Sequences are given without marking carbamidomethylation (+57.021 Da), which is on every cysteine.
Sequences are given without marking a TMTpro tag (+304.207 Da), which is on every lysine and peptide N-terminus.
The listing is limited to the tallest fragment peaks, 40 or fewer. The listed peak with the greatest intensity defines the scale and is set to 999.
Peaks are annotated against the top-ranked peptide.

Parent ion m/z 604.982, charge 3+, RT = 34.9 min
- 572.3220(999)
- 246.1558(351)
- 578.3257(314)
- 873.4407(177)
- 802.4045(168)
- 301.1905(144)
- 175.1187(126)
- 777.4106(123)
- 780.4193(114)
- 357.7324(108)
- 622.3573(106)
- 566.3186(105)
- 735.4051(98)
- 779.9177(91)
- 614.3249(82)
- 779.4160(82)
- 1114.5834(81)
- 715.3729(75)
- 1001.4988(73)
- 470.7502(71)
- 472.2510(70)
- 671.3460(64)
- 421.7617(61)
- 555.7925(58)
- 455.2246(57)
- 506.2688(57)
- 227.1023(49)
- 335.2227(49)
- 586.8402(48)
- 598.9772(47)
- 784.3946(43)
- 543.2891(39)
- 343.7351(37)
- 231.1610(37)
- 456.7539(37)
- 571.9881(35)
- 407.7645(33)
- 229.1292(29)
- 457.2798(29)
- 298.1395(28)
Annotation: y1 (175.1187) | y2 (246.1558) | y4 (472.2510) | y5 (543.2891) | y6 (614.3249) | y7 (715.3729) | y8 (802.4045) | y9 (873.4407) | y10 (1001.4988) | y11 (1114.5834) | b1 2+ (231.1610) | b5 2+ (470.7502) | b6 2+ (506.2688) | b10 2+ (671.3460) | b12 2+ (784.3946) | y2-NH3 (229.1292) | y4-NH3 (455.2246) | b3-H3PO4 2+ (301.1905) | b4-H3PO4 2+ (357.7324) | b5-H3PO4 2+ (421.7617) | b6-H3PO4 2+ (457.2798) | b9-H3PO4 2+ (586.8402) | b10-H3PO4 2+ (622.3573) | b12-H3PO4 2+ (735.4051) | p-H3PO4 3+ (572.3220) | p-H2O 3+ (598.9772) | int PE (227.1023) | int APE (298.1395)
Ranked matches:
- RAS(ph)LQASTAAPEAR	99%
Formula: C66[13C]7H127N22[15N]2O27P | Theoretical neutral mass: 1811.9216 Da | Matched intensity: 76% | Cleavages seen: 11 of 13 | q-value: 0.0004 | Source protein: AMP deaminase 2 (AMPD2, Q01433) | Protein positions: 20-33

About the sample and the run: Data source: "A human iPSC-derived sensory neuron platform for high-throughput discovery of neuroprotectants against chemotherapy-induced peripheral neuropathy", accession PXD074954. The sample derives from Homo sapiens. Conditions of this sample: run type: fraction series; extract: Fe-NTA phosphopeptide enrichment; fraction: 21. For digestion, trypsin was used. Mass spectrometer: Orbitrap Ascend. Fragmentation method: HCD.